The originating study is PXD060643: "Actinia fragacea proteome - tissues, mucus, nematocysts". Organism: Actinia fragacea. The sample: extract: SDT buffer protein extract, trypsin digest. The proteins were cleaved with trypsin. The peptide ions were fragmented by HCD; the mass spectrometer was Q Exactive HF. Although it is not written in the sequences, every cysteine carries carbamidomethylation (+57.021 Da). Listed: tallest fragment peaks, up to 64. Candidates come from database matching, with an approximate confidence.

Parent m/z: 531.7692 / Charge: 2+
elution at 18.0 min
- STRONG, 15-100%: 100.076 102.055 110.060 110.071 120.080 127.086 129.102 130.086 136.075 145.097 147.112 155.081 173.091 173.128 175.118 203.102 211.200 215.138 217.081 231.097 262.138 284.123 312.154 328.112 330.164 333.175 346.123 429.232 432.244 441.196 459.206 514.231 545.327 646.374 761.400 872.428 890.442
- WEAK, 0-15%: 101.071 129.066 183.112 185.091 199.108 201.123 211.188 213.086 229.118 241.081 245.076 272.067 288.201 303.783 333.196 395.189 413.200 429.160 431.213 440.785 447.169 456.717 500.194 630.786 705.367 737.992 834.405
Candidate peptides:
- ATEDTIVADK	confident, 99%
Modifications: none
Share of listed intensity explained: 70%
Cleavages seen: 8 of 9
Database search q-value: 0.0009
Source protein: Proteasome subunit beta (LOC116296187, A0A6P8I530)
Observed mass: 1061.524 Da
Order not shown by the fragments: A1-T2
Assignments: y1 147.112 | y2 262.138 | y3 333.175 | y4 432.244 | y5 545.327 | y6 646.374 | y7 761.400 | y8 890.442 | b2 173.091 | y1-H2O 129.102 | y1-NH3 130.086 | y8-H2O 872.428 | b2-H2O 155.081 | b3-H2O 284.123 | b5-H2O 500.194 | a2 145.097 | int TE-CO 203.102 | int TE-H2O 213.086 | int TI 215.138 | int DT 217.081 | int TE 231.097 | int ED 245.076 | int DTI-H2O 312.154 | int TED-H2O 328.112 | int DTI 330.164 | int TED 346.123 | int DTIV 429.232 | int TEDT 447.169 | int EDTI 459.206 | Imm-E 102.055